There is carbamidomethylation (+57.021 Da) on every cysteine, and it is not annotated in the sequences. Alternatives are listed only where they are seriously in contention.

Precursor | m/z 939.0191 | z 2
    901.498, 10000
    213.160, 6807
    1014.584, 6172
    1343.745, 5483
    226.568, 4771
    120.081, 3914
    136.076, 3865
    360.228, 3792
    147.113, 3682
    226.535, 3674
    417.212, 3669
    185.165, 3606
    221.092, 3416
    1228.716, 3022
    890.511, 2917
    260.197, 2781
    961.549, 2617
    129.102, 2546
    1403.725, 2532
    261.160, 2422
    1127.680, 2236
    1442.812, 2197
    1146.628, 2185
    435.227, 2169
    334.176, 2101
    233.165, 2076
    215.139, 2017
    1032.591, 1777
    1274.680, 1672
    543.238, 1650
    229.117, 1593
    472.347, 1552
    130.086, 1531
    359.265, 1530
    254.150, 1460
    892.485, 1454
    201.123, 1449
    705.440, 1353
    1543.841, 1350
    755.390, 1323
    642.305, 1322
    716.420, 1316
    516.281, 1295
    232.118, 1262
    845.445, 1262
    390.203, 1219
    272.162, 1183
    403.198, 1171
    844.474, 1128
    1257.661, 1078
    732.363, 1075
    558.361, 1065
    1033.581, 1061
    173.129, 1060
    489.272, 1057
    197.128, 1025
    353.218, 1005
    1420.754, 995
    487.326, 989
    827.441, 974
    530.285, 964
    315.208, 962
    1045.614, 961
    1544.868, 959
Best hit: YGLTVDTLIGQEDIVIK (confidence 99%)
Bond coverage: 13 of 16
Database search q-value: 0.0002
Protein match: Chemotaxis protein CheA (Ferpe_0477, H9UAS3)
Taxon: Fervidobacterium pennivorans
Observed mass: 1876.024 Da
Residues the ladder does not order: Y1-G2, T7-L8, E12-D13
Identified fragments:
  901.50 y8+
  1014.58 y9+
  1343.75 y12+
  136.08 Y immonium
  147.11 y1+
  417.21 b4-H2O+
  221.09 b2+
  1228.72 y11+
  260.20 y2+
  129.10 y1-H2O+
  1442.81 y13+
  435.23 b4+
  334.18 b3+
  215.14 internal LT
  229.12 internal DI
  472.35 y4+
  130.09 y1-NH3+
  359.27 y3+
  254.15 internal GLT-H2O
  201.12 internal TV
  716.42 y6+
  516.28 b5-H2O+
  845.45 b8-H2O+
  272.16 internal GLT
  844.47 y7+
  732.36 b7-H2O+
  173.13 internal TV-CO
  197.13 internal LT-H2O
Probably co-isolated: VIFLEQNAAGQFANLIK [z=2] - b2+ 213.16, b3+ 360.23, y4+ 487.33, y5+ 558.36, y8+ 890.51, y9+ 961.55, y11+ 1146.63, y12+ 1274.68, y13+ 1403.73

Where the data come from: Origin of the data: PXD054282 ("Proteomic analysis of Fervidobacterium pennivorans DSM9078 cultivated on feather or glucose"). The origin of the sample is Fervidobacterium pennivorans DSM 9078. Sample details: strain: DSM 9078; genome: CP003260. The protease used was trypsin. Spectra from Orbitrap Exploris 480.